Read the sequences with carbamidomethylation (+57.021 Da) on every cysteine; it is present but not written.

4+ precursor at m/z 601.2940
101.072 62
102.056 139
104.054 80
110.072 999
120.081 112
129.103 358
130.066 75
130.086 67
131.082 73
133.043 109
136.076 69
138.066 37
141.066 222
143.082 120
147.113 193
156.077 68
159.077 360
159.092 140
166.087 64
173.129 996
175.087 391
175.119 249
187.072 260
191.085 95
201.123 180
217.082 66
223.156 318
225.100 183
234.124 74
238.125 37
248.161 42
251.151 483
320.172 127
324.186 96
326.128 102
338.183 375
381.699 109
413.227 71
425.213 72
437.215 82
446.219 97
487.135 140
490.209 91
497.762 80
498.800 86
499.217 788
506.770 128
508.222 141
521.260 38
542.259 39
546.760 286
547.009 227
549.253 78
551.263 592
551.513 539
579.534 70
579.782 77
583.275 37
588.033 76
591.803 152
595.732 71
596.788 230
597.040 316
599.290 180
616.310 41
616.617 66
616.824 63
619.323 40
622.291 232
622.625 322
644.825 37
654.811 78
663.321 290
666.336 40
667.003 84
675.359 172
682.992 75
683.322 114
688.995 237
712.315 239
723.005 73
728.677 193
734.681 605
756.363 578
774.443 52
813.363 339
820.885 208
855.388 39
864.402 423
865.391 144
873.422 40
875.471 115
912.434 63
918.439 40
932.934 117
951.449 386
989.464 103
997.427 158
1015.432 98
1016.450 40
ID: SLHSIHSEWQERPLCEHTR
How sure: very strong
Formula: C102H156N34O32S
Calculated monoisotopic mass: 2401.1346 Da
Mass error: +5.1 ppm
Share of listed intensity explained: 57%
Backbone bonds with an ion: 13 of 18
Taxon: Homo sapiens
Measured neutral mass: 2401.147 Da
Order taken from the database: E11-R12, P13-E16, H17-T18
Annotation: y1 at 175.119 | y3 at 413.227 | y7 at 912.434 | y9^2 at 599.290 | y10^2 at 663.321 | y11^2 at 756.363 | y12^2 at 820.885 | y13^2 at 864.402 | y14^2 at 932.934 | y14^3 at 622.291 | y15^2 at 989.464 | y16^3 at 688.995 | y17^3 at 734.681 | y17^4 at 551.263 | y18^4 at 579.534 | b2 at 201.123 | b3 at 338.183 | b4 at 425.213 | b6 at 675.359 | b7^2 at 381.699 | b8^2 at 446.219 | y10-NH3^2 at 654.811 | y13-H2O^2 at 855.388 | b3-H2O at 320.172 | b8-H2O at 873.422 | b8-H2O^2 at 437.215 | a2 at 173.129 | precursor-H2O^4 at 596.788 | precursor-NH3^4 at 597.040 | internal SE at 217.082 | internal LH-CO at 223.156 | internal HS at 225.100 | internal LH at 251.151 | Imm-Q at 101.072 | Imm-E at 102.056 | Imm-H at 110.072 | Imm-C(cam) at 133.043 | Imm-W at 159.092 | y17^4+i at 551.513 | y18^4+i at 579.782 | y14^3+i at 622.625

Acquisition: Source organism: Homo sapiens. Experimental condition: strain: HUVEC; material: endothelial cell lysate immunoprecipitate; treatment: VEGF; time: 60 min; method: nanoLC-MS/MS Q Exactive, label-free DDA. Fragmentation was done with HCD.